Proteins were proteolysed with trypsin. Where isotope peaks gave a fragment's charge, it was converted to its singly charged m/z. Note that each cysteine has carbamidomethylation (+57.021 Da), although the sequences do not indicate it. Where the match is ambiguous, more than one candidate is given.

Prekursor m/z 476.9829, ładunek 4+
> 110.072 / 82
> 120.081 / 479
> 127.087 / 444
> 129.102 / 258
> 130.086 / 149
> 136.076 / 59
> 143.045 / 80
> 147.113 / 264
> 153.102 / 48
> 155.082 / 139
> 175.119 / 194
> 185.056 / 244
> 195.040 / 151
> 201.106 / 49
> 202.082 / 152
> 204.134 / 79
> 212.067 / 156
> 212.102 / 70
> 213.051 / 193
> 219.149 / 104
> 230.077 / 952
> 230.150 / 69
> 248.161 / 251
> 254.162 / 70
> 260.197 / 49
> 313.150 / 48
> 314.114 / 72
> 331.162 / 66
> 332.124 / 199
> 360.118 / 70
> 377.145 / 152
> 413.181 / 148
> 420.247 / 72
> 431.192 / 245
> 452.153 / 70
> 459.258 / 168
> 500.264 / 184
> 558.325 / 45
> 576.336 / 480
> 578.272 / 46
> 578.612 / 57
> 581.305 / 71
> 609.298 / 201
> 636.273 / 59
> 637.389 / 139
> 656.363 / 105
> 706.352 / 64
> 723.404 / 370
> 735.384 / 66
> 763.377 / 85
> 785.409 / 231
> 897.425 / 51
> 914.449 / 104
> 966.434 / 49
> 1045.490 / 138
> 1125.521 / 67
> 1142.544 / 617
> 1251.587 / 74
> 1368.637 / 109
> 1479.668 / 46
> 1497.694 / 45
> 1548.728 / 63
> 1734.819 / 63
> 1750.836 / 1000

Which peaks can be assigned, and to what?
175.119 is y1 +R, 500.264 is y4 +PPM, 656.363 is y5 +R, 785.409 is y6 +E, 914.449 is y7 +E, 1045.490 is y8 +M, 1142.544 is y9 +P, 1368.637 is y11 +PE, 1497.694 is y12 +E, 1750.836 is y14 +PR, 155.082 is b2 +GP, 763.377 is b7, 897.425 is y7-NH3, 1125.521 is y9-NH3, 1479.668 is y12-H2O, 127.087 is a2, 609.298 is int(PREPE), 706.352 is int(PPREPE)

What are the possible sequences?
GPPREPEPMEERPPMR [0.99]

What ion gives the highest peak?
m/z 1750.836 represents y14, namely the last 14 residues (PREPEPMEERPPMR), charge 1+.

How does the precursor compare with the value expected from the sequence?
Referenced to the computed m/z of 476.9831, the error is -0.4 ppm.

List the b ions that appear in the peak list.
b2 and b7.